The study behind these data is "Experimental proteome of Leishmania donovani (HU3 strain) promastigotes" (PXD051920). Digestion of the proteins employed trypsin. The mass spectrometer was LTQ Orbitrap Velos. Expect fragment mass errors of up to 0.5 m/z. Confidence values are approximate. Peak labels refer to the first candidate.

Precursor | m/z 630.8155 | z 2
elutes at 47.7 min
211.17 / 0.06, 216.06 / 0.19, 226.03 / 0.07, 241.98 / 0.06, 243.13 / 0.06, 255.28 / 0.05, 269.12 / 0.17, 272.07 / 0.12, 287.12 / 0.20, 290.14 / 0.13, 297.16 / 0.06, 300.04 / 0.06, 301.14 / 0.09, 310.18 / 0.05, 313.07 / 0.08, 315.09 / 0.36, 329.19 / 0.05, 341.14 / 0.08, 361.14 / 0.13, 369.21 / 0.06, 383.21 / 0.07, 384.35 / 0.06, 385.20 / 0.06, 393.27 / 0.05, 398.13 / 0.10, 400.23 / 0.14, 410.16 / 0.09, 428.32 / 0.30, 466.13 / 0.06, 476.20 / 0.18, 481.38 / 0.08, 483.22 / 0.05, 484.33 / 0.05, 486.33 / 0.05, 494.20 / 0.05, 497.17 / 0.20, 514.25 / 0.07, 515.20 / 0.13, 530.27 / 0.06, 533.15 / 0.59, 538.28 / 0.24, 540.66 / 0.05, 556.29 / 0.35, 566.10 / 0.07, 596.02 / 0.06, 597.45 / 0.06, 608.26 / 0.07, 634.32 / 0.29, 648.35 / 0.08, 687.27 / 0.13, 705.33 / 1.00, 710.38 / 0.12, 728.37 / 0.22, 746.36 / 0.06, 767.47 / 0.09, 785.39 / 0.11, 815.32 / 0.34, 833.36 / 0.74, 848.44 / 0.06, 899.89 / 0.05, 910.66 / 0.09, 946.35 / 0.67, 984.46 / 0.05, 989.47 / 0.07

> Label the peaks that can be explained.
y2 +DR	290.14
y3 +A	361.14
y4 +D	476.20
y5 +G	533.15
y6 +T	634.32
y7 +A	705.33
y8 +Q	833.36
y9 +L	946.35
b3 +SGA	216.06
b4 +V	315.09
b5 +L	428.32
b6 +Q	556.29
b8 +AT	728.37
b9 +G	785.39
y2-H2O	272.07
y5-H2O	515.20
y7-H2O	687.27
b4-H2O	297.16
b5-H2O	410.16
b6-H2O	538.28
b8-H2O	710.38
b9-H2O	767.47
a4	287.12
a5	400.23

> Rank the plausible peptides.
SGAVLQATGDADR
P(correct): 99%
Also possible: n/a

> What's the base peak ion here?
At m/z 705.33: y7, corresponding to the last 7 residues (ATGDADR), charge 1+.